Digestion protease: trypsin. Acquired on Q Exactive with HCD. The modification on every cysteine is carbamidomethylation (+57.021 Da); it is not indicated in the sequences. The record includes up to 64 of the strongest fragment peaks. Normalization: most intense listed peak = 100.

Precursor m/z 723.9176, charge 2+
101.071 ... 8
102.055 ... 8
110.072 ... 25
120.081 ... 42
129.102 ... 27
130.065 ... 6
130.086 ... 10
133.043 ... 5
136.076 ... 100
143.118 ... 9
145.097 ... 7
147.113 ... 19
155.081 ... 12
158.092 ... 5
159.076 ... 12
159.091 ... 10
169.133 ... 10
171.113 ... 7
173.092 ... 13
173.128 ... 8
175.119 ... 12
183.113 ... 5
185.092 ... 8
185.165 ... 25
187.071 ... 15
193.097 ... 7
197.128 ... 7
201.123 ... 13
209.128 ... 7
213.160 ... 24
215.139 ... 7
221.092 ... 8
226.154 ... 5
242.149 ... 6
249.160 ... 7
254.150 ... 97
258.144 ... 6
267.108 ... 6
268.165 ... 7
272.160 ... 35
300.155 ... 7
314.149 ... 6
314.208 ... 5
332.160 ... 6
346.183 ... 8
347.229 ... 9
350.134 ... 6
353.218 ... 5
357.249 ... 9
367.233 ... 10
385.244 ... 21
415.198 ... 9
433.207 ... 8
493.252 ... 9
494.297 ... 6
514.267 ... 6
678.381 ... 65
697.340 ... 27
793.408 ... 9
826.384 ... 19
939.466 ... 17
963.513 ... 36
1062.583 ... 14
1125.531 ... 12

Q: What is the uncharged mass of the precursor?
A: The value is 1445.821 Da, the product of (m/z − 1.00728) and 2.

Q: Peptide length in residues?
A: It has 14 residues.

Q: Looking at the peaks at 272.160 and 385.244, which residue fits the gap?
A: They sit 113.084 apart, and that matches leucine or isoleucine (L/I) (residue mass 113.084).

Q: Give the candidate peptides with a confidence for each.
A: ATVLVGLDPSFTVK 99%

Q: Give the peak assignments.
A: 254.150 -> b3-H2O+, 678.381 -> y6+, 120.081 -> imm(F), 963.513 -> y9+, 272.160 -> b3+, 129.102 -> y1-H2O+, 185.165 -> internal VL-CO, 213.160 -> internal VL, 385.244 -> b4+, 147.113 -> y1+, 1062.583 -> y10+, 201.123 -> internal TV, 173.092 -> b2+, 155.081 -> b2-H2O+, 130.086 -> y1-NH3+, 367.233 -> b4-H2O+, 143.118 -> internal GL-CO, 793.408 -> y7+, 357.249 -> a4+, 347.229 -> y3+, 173.128 -> internal TV-CO, 185.092 -> internal PS, 433.207 -> internal PSFT, 171.113 -> internal GL, 145.097 -> a2+, 494.297 -> y4+, 314.149 -> internal PSF-H2O, 332.160 -> internal PSF, 314.208 -> internal TVL, 183.113 -> internal TV-H2O

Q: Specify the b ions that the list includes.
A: b2, b3 and b4.